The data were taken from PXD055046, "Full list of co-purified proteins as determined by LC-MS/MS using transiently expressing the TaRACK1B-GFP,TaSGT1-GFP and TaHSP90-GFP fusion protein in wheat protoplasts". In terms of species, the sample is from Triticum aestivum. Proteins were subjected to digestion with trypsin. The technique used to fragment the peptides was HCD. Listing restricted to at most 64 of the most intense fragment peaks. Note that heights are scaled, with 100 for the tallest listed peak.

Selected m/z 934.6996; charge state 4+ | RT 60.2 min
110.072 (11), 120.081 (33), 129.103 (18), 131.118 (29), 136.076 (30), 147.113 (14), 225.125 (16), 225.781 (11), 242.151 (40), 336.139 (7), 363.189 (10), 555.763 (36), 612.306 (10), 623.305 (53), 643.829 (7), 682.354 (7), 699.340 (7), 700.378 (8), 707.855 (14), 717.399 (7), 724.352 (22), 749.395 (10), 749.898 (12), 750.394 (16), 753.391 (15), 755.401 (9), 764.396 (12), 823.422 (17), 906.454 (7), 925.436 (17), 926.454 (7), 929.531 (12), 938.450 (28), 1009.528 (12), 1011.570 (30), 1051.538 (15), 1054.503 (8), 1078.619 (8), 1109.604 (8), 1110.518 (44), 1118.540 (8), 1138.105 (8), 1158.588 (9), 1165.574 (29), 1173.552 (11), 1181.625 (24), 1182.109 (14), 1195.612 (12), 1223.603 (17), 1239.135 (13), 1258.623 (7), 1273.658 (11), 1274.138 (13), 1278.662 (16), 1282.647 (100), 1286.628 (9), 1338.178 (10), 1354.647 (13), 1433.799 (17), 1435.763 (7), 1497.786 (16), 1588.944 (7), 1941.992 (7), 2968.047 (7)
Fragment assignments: y(1) +K = 147.11, y(6) = 700.38, y(9) +PLT = 1011.57, y(13) = 1497.79, y(13)++ = 749.40, y(31)+++ = 1118.54, b(6) = 682.35, b(7) +A = 753.39, b(9) +GD = 925.44, b(11) +QG = 1110.52, b(11)++ = 555.76, b(12) +I = 1223.60, b(12)++ = 612.31, b(13) +M = 1354.65, y(1)-H2O = 129.10, y(13)-CH4SO++ = 717.40, b(18)-H2O++ = 938.45, a(12) = 1195.61, internal IGA = 242.15, internal MFG = 336.14, imm H = 110.07, imm F = 120.08, imm Y = 136.08, y(13)++ isotope = 749.90, y(13)++ 2nd isotope = 750.39
Ranking:
#1 RPEEIGAGDQGIMFGYATDETPELM[Oxidation]PLTHMLATK (prob. 90%)
Modifications: oxidation on M25; Calculated mass: 3734.7630 Da; Matched intensity: 43%; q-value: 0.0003; Measured neutral mass: 3734.769 Da; Stretches of unproven order: R1-E3, E4-G6, G8-D9, Q10-G11, F14-T21, P22-M25, P26-T28, H29-T33